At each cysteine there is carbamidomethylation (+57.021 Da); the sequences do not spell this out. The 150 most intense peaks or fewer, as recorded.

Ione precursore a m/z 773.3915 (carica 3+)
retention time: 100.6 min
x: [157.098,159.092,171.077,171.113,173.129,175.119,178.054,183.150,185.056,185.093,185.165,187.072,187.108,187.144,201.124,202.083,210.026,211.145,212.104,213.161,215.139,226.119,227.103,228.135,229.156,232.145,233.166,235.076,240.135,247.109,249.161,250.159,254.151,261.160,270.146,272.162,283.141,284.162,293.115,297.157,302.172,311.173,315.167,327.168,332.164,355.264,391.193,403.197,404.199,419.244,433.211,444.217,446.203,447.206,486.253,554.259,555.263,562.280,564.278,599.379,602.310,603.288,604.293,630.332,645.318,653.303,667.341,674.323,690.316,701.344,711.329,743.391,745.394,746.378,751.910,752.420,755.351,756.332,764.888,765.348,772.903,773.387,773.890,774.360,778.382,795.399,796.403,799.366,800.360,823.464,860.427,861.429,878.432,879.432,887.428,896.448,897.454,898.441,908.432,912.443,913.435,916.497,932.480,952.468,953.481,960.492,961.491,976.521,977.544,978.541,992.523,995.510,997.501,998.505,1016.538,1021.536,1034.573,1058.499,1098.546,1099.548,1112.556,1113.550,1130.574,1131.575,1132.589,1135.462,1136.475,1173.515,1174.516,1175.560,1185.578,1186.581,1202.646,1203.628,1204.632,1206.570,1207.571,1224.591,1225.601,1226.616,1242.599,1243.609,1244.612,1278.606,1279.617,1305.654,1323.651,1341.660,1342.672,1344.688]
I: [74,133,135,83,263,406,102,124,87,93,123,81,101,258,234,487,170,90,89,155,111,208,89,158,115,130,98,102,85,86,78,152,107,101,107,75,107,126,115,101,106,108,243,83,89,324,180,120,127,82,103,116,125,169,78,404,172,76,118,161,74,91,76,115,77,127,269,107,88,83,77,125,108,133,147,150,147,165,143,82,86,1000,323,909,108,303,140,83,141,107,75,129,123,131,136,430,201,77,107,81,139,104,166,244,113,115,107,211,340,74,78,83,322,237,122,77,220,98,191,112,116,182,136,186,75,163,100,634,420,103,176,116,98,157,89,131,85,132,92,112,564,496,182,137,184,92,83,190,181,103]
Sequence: SNLYETLGVVGSTTTQLYTDR
How sure: secure
Elemental formula: C100H160N26O37
Explained intensity: 34%
From protein: Transforming growth factor-beta-induced protein ig-h3 (TGFBI, Q15582)
Location: 104-124
Measured neutral mass: 2317.153 Da
Specificity: one end was not made by the enzyme
Order not shown by the fragments: S1-N2, Y4-G8, T19-D20
Labelled peaks: 175.119 y1, 185.056 b2-NH3, 202.083 b2, 254.151 internal-TLG-H2O, 272.162 internal-TLG, 297.157 b3-H2O, 315.167 b3, 391.193 y3, 554.259 y4, 555.263 y4 iso1, 667.341 y5, 690.316 b6-H2O, 773.387 precursor³⁺, 778.382 y6-NH3, 795.399 y6, 796.403 y6 iso1, 860.427 b8-H2O, 878.432 b8, 879.432 y7-NH3, 896.448 y7, 897.454 y7 iso1, 997.501 y8, 998.505 y8 iso1, 1098.546 y9, 1099.548 y9 iso1, 1185.578 y10, 1186.581 y10 iso1, 1224.591 y11-H2O, 1225.601 y11-H2O iso1, 1242.599 y11, 1243.609 y11 iso1, 1244.612 y11 iso2, 1323.651 y12-H2O, 1341.660 y12, 1342.672 y12 iso1

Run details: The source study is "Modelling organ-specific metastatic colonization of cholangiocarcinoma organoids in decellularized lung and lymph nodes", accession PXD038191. organism=Homo sapiens. The sample: material: decellularized lung tissue. Protease for the digest: trypsin. The instrument in this experiment was Orbitrap Fusion Lumos; ions were fragmented by HCD.